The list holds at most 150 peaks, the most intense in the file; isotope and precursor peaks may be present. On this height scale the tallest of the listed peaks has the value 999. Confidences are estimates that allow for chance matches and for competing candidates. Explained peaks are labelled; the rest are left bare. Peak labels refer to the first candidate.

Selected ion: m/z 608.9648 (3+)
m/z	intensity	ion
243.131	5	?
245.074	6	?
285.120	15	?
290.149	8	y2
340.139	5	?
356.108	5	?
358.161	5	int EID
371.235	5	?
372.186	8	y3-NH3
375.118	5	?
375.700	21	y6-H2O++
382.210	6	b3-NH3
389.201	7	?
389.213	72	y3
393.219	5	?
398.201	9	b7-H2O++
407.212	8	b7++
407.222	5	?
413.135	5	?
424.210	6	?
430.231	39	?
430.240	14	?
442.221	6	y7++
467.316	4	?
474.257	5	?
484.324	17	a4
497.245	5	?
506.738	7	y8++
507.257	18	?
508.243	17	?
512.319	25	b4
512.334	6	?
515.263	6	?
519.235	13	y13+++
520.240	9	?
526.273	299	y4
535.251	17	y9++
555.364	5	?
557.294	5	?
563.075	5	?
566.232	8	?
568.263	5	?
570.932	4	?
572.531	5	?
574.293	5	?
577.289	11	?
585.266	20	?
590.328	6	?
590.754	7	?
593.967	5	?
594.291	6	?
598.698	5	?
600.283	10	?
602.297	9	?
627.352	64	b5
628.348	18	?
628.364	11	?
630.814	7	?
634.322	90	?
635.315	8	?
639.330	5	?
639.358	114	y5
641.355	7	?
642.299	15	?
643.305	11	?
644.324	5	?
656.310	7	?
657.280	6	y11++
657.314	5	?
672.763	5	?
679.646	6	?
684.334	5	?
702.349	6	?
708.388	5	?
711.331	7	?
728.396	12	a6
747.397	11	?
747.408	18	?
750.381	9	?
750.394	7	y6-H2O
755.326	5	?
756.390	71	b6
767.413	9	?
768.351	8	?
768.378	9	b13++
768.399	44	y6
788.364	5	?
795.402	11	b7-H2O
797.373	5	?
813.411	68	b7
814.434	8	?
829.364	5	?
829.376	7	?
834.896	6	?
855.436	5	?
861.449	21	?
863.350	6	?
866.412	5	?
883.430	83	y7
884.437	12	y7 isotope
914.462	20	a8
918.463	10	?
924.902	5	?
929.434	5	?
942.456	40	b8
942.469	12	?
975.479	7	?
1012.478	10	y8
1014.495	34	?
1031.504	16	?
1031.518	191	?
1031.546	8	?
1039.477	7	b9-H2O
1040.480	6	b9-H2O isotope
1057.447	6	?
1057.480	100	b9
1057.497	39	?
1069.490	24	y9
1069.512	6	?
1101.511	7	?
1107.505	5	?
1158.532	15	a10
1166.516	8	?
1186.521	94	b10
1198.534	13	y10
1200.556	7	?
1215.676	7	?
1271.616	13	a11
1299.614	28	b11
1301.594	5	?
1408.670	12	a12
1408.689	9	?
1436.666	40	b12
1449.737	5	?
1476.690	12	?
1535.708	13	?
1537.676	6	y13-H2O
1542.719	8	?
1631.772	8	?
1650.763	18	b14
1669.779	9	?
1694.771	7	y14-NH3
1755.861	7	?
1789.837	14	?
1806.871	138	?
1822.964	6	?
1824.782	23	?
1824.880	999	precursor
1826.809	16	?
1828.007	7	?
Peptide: IREIDEGEDEIHVDR (near certain)
Modifications: none
Calculated monoisotopic mass: 1823.8650 Da
Matched intensity: 65%
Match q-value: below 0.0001
Protein match: Class I SAM-dependent methyltransferase (D1632_04635, A0A3M7LCP4)
Precursor neutral mass: 1823.873 Da
Residues whose order the peaks leave open: I1-R2, E3-I4

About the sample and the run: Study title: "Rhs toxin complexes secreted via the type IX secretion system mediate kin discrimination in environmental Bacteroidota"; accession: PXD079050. The sample material stems from Chryseobacterium nematophagum. Experimental condition: material: culture supernatant (secreted proteins); time: overnight culture; extract: TCA precipitation. Proteolytic enzyme: trypsin. The instrument used was timsTOF HT.